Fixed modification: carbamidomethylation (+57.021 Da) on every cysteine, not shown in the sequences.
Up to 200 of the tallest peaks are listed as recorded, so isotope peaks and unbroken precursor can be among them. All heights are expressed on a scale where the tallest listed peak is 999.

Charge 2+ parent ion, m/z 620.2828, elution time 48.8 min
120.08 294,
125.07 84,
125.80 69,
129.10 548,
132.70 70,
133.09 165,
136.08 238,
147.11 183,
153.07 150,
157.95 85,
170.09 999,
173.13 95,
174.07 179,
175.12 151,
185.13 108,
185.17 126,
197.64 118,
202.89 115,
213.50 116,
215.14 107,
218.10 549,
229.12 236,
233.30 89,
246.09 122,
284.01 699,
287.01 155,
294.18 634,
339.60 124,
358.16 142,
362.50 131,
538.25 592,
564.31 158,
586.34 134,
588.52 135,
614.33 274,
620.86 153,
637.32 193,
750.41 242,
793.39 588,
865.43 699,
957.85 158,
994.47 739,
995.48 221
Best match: NMEDLVEDFK
ID confidence: 0.70
Not ruled out: NMQ[+0.9840]DLVEDFK, probability 0.20
Peak assignments for the first candidate:
994.47	y8
865.43	y7
294.18	y2
538.25	y4
218.10	a2
129.10	y1-H2O
120.08	imm. F
750.41	y6
995.48	y8+i
637.32	y5
147.11	y1
358.16	internal-EDL
246.09	b2

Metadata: The origin of the sample is Homo sapiens. enzyme=trypsin. Ions fragmented via HCD.